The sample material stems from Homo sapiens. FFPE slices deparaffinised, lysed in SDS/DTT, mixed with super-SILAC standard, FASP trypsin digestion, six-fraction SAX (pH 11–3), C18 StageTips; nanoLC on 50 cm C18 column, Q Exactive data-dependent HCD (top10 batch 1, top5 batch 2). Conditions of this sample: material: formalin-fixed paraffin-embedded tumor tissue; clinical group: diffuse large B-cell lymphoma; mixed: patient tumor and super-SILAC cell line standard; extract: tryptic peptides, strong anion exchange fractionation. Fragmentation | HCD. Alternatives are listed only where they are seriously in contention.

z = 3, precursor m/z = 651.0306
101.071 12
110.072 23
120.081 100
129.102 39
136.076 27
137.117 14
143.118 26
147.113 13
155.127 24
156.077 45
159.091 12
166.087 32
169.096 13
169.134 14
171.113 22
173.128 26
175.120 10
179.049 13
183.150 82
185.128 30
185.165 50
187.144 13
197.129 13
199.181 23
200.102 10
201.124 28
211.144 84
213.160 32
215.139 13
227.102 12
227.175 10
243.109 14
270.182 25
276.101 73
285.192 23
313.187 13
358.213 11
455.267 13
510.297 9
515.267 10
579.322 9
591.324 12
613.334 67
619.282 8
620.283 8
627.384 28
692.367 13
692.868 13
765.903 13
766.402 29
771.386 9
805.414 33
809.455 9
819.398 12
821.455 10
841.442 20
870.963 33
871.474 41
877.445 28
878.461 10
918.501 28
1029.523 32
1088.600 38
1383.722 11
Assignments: 101.07 imm(Q), 110.07 imm(H), 120.08 imm(F), 156.08 y1+, 183.15 a2+, 211.14 b2+, 243.11 y2+, 358.21 internal PLF, 455.27 internal PPLF, 510.30 b9++, 515.27 y9++, 579.32 y10++, 613.33 y16+++, 619.28 y5+, 692.37 y12++, 692.87 y12++ 13C, 765.90 y13++, 819.40 y7+, 870.96 y15++, 1029.52 y9+, 1383.72 y12+
Proposed sequence: IPPLFPQ[Deamidated]KPLSLFQTSH
Confidence: 99%
Modifications: deamidation on Q7 | Chemical formula: C94H143N21O24 | Calculated mass: 1950.0615 Da | Mass error: +4.3 ppm | Intensity explained: 39% | Backbone bonds with an ion: 11 of 16 | Measured neutral mass: 1950.070 Da
Likely interfering peptide: VIGLLDVFTPAR [z=2] - 175.12 y1+, 213.16 b2+, 270.18 b3+, 591.32 y5+, 805.41 y7+, 918.50 y8+